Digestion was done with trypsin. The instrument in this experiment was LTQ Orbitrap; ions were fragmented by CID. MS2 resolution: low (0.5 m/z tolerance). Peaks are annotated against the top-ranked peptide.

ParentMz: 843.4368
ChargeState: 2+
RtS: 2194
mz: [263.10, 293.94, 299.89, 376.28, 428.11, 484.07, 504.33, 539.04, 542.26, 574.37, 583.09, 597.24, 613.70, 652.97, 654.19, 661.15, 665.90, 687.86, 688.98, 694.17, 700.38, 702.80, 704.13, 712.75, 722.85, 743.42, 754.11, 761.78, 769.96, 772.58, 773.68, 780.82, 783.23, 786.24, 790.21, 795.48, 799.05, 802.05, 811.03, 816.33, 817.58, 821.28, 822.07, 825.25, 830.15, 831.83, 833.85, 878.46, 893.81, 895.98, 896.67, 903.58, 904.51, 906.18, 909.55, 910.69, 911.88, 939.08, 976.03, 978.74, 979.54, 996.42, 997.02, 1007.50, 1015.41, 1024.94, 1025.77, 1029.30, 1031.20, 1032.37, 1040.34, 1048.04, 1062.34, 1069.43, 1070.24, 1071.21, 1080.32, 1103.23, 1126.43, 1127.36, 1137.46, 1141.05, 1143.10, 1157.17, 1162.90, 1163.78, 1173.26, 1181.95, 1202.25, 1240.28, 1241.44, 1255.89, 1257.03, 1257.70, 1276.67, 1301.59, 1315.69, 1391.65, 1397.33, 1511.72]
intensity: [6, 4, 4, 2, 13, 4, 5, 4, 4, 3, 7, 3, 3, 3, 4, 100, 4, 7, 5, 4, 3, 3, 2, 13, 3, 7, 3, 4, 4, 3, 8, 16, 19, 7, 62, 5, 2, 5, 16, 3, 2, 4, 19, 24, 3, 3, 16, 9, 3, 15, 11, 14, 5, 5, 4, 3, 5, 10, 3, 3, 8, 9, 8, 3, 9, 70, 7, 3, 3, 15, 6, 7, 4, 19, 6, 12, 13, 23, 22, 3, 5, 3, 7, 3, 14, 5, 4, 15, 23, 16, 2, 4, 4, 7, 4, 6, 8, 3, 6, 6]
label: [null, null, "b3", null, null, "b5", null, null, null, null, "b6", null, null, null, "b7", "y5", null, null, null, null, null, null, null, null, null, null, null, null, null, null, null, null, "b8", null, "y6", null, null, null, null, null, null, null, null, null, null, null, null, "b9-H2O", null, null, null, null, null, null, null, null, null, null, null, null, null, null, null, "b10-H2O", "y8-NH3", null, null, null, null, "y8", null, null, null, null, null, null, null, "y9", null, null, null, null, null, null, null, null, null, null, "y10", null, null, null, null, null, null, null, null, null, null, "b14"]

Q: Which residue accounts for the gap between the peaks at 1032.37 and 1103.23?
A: Subtraction gives 70.86, which matches the residue mass of alanine (A) (71.04).

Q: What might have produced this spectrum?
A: LADAIVAELEPM[+15.9949]QNR (prob. 99%)

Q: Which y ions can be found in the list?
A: y5, y6, y8, y9 and y10.